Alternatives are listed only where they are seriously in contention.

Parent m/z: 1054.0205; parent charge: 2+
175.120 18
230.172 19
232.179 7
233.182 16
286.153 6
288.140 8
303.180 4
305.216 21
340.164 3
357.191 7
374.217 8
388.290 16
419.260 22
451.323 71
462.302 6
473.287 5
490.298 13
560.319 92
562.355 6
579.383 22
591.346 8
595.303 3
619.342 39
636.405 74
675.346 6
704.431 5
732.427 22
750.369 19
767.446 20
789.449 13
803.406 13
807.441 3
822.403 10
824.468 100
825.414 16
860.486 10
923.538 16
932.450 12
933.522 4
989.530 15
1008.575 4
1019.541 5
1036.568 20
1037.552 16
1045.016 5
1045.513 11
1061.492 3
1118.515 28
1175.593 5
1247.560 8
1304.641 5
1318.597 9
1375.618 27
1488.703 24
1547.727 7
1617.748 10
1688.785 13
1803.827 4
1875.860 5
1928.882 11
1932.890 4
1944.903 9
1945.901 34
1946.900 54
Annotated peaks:
* 560.319 = y5
* 619.342 = b3
* 1118.515 = y10
* 1375.618 = y13
* 1488.703 = y14
* 419.260 = b1
* 732.427 = b4
* 305.216 = tag ion
* 175.120 = y1
* 989.530 = b7
* 789.449 = b5
* 490.298 = b2
* 1688.785 = y16
* 803.406 = y7
* 932.450 = y8
* 1045.513 = prec-NH3++
* 1617.748 = y15
* 860.486 = b6
* 1318.597 = y12
* 1247.560 = y11
* 591.346 = a3
* 374.217 = y3
* 357.191 = y3-NH3
* 1547.727 = b12
* 462.302 = a2
* 286.153 = y2-NH3
* 675.346 = y6
* 1304.641 = b10
* 1045.016 = prec-H2O++
* 704.431 = a4
* 473.287 = y4
* 1175.593 = b9
* 303.180 = y2
* 1061.492 = y9
Peptide call: (tmtpro)-NAELGAEGEEQDSVAQR
Estimated confidence: 0.99
Not ruled out: n/a
Precursor error: +5.4 ppm
Explained intensity: 45%
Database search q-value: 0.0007
From protein: G-protein coupled receptor-associated sorting protein 2 (Gprasp2, Q8BUY8)
Precursor neutral mass: 2106.026 Da
Residues the ladder does not order: none

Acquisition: The sample was taken from Mus musculus. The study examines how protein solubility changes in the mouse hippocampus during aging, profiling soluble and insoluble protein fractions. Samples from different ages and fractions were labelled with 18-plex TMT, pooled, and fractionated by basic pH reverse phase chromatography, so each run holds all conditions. Conditions of this sample: run type: fraction series; material: hippocampus; fraction: 8. Digestion of the proteins employed trypsin. Instrument: Orbitrap Exploris 480 (fragmentation by HCD).